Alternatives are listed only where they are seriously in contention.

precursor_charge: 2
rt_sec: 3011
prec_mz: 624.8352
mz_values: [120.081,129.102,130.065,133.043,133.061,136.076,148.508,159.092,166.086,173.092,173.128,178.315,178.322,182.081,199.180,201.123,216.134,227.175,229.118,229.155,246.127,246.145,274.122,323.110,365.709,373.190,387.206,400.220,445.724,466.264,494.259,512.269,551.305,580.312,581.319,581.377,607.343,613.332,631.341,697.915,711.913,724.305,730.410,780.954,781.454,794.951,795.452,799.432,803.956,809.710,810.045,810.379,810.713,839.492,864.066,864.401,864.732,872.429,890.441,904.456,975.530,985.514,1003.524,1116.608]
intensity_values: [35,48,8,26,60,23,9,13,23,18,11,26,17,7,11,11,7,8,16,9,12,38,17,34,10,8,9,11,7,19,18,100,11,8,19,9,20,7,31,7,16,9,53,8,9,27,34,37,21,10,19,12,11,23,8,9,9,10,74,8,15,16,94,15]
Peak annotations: [(1003.524, "b(10)"), (890.441, "b(9)"), (133.061, "y(1)"), (730.410, "b(8)"), (246.145, "y(2)"), (631.341, "b(7)"), (133.043, "imm(C(cam))"), (985.514, "b(10)-H2O"), (229.118, "y(2)-NH3"), (975.530, "a(10)"), (1116.608, "b(11)"), (365.709, "b(8) 2+"), (872.429, "b(9)-H2O"), (387.206, "int C[Carbamidomethyl]LL"), (373.190, "int VC[Carbamidomethyl]L"), (216.134, "b(2)"), (613.332, "b(7)-H2O"), (445.724, "b(9) 2+")]
Peptide candidates:
  KSGTASVVC[Carbamidomethyl]LLN, probability 99%
Mods: carbamidomethylation on C9 | Chemical formula: C52H93N15O18S | Precursor error: +1.2 ppm | Matched intensity: 37% | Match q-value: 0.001 | Measured neutral mass: 1247.656 Da | Stretches of unproven order: K1-S2, G3-V7

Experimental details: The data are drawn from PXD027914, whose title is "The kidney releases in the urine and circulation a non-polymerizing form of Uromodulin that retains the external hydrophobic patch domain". The sample comes from Homo sapiens. Recorded for this sample: method: Orbitrap Fusion Lumos, chymotrypsin digest, EThcD. For digestion, chymotrypsin was used. Ions fragmented via HCD.